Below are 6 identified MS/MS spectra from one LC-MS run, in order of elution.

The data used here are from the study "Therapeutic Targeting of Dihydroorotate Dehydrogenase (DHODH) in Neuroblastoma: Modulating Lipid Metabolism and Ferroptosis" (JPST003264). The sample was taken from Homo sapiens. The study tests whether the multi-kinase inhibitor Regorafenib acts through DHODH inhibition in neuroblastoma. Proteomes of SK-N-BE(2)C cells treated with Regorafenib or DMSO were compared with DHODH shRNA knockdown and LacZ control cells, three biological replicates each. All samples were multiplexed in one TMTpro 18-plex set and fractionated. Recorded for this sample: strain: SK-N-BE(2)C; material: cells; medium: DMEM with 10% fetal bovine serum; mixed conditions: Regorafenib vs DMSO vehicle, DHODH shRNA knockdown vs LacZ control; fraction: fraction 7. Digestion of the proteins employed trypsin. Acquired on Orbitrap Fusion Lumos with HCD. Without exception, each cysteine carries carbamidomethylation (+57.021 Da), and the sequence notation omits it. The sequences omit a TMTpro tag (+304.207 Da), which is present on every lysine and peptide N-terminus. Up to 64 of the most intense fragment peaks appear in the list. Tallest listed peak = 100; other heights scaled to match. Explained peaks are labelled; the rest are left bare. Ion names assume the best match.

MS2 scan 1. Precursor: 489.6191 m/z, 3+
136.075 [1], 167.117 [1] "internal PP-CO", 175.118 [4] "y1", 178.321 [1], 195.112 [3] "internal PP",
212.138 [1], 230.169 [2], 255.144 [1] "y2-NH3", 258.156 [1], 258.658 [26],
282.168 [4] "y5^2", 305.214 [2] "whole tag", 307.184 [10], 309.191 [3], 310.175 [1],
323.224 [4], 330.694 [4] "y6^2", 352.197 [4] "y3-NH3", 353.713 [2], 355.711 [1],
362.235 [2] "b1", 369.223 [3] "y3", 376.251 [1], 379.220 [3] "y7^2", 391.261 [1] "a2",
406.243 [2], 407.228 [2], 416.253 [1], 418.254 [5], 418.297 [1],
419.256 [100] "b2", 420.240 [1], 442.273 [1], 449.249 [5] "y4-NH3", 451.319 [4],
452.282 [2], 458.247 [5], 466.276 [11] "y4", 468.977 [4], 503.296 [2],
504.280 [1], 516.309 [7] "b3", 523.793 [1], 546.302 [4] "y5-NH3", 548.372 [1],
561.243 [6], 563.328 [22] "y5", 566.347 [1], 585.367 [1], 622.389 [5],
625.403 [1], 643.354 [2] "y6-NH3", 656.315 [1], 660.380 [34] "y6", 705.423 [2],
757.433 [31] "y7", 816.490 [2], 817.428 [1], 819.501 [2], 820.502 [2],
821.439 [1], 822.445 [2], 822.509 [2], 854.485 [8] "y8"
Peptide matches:
- GGPPPPPPPPPR: 0.99

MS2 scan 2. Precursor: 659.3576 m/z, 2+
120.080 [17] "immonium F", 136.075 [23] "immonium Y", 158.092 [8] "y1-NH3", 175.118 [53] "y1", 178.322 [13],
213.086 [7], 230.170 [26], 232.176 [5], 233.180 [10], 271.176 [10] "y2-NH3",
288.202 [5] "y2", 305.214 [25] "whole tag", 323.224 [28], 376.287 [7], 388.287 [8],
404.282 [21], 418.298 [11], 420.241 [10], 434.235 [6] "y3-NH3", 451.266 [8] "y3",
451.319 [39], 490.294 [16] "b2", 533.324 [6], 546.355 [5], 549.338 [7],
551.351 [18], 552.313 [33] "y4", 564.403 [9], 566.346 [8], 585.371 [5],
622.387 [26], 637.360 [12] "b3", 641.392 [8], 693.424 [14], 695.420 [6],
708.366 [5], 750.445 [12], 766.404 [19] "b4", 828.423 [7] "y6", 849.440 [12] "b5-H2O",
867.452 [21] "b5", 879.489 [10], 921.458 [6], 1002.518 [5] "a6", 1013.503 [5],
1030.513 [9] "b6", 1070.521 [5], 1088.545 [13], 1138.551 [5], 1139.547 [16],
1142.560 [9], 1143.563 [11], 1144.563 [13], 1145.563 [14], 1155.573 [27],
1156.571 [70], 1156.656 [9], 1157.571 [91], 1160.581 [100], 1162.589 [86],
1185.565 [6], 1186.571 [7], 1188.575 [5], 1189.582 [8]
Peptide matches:
- GQFETYLR: 0.99

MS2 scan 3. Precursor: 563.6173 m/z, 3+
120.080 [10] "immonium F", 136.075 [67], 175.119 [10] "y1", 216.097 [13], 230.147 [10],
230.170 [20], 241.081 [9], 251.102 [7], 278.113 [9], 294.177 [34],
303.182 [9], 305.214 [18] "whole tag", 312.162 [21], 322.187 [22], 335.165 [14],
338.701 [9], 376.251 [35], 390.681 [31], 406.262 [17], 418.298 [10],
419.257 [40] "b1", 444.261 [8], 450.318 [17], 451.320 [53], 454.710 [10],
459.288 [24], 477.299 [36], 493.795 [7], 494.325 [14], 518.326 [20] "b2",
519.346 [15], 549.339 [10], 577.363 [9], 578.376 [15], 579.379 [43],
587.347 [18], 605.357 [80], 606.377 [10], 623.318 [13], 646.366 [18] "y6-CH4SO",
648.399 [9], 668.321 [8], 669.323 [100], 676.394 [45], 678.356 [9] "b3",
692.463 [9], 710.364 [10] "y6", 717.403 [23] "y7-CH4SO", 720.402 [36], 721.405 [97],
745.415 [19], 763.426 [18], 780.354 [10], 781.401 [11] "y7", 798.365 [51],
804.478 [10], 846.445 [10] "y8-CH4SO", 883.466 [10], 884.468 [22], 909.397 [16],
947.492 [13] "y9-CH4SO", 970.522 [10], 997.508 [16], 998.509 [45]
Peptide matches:
- NVCTEAGM[+15.9949]FAIR: 0.90

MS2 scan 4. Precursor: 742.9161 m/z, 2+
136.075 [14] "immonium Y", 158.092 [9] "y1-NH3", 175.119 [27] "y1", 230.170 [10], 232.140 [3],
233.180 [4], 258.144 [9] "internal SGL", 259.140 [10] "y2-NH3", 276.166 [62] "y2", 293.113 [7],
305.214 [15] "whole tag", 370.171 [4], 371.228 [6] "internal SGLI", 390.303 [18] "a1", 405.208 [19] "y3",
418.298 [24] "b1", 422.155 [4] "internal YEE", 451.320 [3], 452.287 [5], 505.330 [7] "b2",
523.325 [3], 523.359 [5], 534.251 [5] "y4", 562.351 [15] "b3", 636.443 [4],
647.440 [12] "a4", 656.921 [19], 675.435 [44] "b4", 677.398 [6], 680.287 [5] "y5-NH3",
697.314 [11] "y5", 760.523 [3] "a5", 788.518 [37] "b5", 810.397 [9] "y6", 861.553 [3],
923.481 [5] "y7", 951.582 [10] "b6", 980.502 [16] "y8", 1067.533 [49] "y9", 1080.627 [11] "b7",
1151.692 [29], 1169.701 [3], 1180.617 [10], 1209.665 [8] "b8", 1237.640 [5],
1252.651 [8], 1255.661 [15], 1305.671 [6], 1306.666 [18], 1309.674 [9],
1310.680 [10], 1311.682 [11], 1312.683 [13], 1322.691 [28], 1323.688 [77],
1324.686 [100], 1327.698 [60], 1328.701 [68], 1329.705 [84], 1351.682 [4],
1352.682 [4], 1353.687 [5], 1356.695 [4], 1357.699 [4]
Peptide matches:
- ISGLIYEETR: 0.99

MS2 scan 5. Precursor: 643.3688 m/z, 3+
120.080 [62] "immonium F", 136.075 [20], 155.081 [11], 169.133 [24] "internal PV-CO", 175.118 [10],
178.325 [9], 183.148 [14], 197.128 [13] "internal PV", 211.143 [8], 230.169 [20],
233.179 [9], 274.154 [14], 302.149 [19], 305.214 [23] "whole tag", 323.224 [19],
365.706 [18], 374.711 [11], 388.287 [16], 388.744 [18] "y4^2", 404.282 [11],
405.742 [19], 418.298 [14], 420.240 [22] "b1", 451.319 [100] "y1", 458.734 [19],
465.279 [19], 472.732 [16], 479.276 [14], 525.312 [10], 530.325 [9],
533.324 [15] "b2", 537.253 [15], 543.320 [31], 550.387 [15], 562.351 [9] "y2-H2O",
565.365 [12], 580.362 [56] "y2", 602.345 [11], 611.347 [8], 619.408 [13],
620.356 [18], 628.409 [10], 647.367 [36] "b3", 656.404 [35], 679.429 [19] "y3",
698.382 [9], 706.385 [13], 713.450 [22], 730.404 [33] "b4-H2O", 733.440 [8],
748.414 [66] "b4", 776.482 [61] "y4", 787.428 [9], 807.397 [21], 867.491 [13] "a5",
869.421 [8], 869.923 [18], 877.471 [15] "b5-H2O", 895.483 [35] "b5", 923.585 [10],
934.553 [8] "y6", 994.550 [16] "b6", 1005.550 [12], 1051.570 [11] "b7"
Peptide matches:
- DINTFVGTPVEK: 0.99

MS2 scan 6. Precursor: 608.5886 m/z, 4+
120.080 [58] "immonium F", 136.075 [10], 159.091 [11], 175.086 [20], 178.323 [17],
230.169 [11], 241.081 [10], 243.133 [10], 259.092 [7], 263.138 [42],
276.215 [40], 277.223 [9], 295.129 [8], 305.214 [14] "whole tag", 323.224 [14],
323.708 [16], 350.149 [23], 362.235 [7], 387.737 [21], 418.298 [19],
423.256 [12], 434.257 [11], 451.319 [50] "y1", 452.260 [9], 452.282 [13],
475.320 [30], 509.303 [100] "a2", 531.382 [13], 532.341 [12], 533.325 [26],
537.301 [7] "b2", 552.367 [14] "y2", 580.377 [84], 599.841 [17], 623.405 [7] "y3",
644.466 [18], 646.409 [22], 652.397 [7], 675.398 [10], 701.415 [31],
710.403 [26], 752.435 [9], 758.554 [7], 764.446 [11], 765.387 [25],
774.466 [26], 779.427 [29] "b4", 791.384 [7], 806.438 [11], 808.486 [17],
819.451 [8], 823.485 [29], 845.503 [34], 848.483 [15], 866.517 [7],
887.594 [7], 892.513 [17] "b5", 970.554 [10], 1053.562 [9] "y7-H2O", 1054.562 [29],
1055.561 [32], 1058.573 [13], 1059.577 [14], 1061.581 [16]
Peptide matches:
- TMLELLNQLDGFEATK: 0.90